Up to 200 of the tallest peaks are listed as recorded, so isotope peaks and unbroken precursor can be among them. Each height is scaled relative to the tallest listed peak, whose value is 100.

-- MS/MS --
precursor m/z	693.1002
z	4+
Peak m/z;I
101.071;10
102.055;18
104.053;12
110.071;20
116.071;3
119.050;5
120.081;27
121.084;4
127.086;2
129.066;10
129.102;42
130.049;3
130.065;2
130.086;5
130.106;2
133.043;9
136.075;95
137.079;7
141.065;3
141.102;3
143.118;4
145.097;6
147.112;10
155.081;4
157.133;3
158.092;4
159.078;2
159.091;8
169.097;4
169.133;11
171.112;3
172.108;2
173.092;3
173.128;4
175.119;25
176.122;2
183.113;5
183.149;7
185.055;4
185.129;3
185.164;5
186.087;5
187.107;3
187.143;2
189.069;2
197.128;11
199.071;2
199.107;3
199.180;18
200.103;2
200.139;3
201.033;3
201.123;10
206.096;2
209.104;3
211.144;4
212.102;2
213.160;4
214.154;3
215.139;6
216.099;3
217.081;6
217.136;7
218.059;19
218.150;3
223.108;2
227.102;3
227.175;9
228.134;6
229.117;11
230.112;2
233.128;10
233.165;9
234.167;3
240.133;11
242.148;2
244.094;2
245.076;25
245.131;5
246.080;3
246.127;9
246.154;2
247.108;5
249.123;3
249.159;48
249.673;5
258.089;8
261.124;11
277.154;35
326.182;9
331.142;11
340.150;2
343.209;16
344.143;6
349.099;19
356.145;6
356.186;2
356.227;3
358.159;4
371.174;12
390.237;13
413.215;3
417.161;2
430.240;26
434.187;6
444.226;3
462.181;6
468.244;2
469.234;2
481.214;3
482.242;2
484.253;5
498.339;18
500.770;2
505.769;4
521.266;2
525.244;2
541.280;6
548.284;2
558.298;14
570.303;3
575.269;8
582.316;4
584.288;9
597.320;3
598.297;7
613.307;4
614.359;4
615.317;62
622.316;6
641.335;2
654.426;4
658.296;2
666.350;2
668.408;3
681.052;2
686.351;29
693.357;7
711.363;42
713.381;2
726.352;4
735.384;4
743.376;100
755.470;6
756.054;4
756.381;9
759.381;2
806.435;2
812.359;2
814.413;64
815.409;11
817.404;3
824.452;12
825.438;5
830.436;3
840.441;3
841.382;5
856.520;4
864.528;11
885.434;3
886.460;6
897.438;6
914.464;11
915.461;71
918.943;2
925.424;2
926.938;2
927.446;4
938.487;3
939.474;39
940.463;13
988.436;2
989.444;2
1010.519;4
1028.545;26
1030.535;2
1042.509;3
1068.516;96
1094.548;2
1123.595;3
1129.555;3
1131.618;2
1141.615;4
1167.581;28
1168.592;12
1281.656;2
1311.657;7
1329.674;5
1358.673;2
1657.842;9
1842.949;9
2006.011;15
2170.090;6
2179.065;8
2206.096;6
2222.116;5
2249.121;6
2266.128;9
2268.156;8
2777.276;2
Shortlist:
1. AGVKPEEIDEVIMGC[Carbamidomethyl]ILTAGAGQSPAR (99%)
Share of listed intensity explained: 56%
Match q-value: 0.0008
Order not shown by the fragments: A1-G2, P5-E6, I12-M13, G14-C15
Assignments: 101.071 -> a(2) | 102.055 -> imm(E) | 104.053 -> imm(M) | 129.066 -> b(2) | 133.043 -> imm(C(cam)) | 141.102 -> PA-28 internal | 145.097 -> TA-28 internal | 155.081 -> TA-18 internal | 158.092 -> y(1)-17 | 169.097 -> PA internal | 172.108 -> y(3)^2 | 173.092 -> TA internal | 175.119 -> y(1) | 176.122 -> y(1)+i | 185.164 -> VI-28 internal | 186.087 -> GQ internal | 187.143 -> LT-28 internal | 189.069 -> MG internal | 197.128 -> LT-18 internal | 199.107 -> PE-28 internal | 199.180 -> IL-28 internal | 200.103 -> AGA internal | 200.139 -> a(3) | 201.123 -> ID-28 internal | 212.102 -> TAG-18 internal | 213.160 -> VI internal | 215.139 -> LT internal | 216.099 -> QS internal | 217.081 -> DE-28 internal | 217.136 -> IM-28 internal | 218.059 -> GC[Carbamidomethyl] internal | 227.102 -> PE internal | 227.175 -> IL internal | 228.134 -> b(3) | 229.117 -> ID internal | 230.112 -> TAG internal | 245.076 -> DE internal | 245.131 -> IM internal | 246.080 -> DE internal+i | 246.154 -> y(2) | 326.182 -> y(3)-17 | 331.142 -> GC[Carbamidomethyl]I internal | 340.150 -> EID-18 internal | 343.209 -> y(3) | 344.143 -> DEV internal | 349.099 -> MGC[Carbamidomethyl] internal | 356.145 -> PEE internal | 356.186 -> b(7)^2 | 356.227 -> b(4) | 358.159 -> EID internal | 413.215 -> y(4)-17 | 430.240 -> y(4) | 444.226 -> GC[Carbamidomethyl]IL internal | 462.181 -> IMGC[Carbamidomethyl] internal | 505.769 -> y(11)-18^2 | 558.298 -> y(5) | 582.316 -> b(6) | 584.288 -> b(11)^2 | 598.297 -> y(6)-17 | 615.317 -> y(6) | 686.351 -> y(7) | 711.363 -> b(7) | 726.352 -> y(8)-17 | 743.376 -> y(8) | 806.435 -> b(8)-18 | 814.413 -> y(9) | 815.409 -> y(9)+i | 824.452 -> b(8) | 897.438 -> y(10)-18 | 915.461 -> y(10) | 939.474 -> b(9) | 1028.545 -> y(11) | 1042.509 -> b(20)^2 | 1068.516 -> b(10) | 1094.548 -> y(21)^2 | 1141.615 -> y(12) | 1167.581 -> b(11) | 1168.592 -> b(11)+i | 1358.673 -> y(14)

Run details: Digestion enzyme: trypsin. Note that the instrument was Q Exactive. Multiply charged fragments may be listed at their singly charged m/z, since the data were charge-deconvoluted.